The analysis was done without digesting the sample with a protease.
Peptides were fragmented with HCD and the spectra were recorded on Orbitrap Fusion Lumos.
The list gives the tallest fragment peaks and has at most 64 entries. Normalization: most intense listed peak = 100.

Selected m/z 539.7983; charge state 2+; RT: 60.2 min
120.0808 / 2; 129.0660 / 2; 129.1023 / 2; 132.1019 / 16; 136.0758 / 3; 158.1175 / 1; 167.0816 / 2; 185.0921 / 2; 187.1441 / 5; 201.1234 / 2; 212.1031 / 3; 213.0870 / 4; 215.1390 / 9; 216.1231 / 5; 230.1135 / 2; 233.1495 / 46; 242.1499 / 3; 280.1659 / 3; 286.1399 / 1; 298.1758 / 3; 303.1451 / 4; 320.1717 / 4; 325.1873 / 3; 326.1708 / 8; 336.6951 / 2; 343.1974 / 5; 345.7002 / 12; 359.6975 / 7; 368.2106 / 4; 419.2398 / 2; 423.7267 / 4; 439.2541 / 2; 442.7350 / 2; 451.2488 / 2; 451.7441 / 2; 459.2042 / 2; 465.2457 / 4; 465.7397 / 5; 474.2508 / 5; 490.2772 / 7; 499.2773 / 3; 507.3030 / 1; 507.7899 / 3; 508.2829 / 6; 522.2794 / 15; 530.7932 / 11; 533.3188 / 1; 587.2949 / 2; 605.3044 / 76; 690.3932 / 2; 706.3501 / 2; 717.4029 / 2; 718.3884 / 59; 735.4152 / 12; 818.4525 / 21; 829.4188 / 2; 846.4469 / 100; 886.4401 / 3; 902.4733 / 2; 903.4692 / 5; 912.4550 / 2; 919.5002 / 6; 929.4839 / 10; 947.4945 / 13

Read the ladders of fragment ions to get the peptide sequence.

Precursor (2+) at m/z 539.7983: neutral mass 1077.582 Da.

b series, N-terminal end first, starting from the mass of a proton (1.007):
b2 320.1717: +319.1644 = perhaps R + Y (order unknown)
b3 419.2398: +99.0681 = V
b4 490.2772: +71.0374 = A
b5 605.3044: +115.0272 = D
b6 718.3884: +113.0840 = L/I
b7 846.4469: +128.0585 = Q
b8 947.4945: +101.0476 = T
MH+ minus water minus the last b ion: 113.08 = L/I

Putting the steps together: [319.1644 Da]VADLQTL. This is not a full sequence. Mass does not tell L from I, so L stands for either.

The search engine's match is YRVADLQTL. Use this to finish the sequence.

319.1644: YR, 319.164 by calculation
The peptide's calculated mass is 1077.582 Da.

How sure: high
Annotation:
132.1019,y1
233.1495,y2
320.1717,b2
419.2398,b3
490.2772,b4
605.3044,b5
718.3884,b6
359.6975,b6^2
846.4469,b7
423.7267,b7^2
947.4945,b8
474.2508,b8^2
215.1390,y2-H2O
343.1974,y3-H2O
303.1451,b2-NH3
587.2949,b5-H2O
829.4188,b7-NH3
929.4839,b8-H2O
465.2457,b8-H2O^2
465.7397,b8-NH3^2
690.3932,a6
818.4525,a7
919.5002,a8
530.7932,precursor-H2O^2
212.1031,internal QT-H2O
230.1135,internal QT
242.1499,internal LQ
286.1399,internal VAD
136.0758,Imm-Y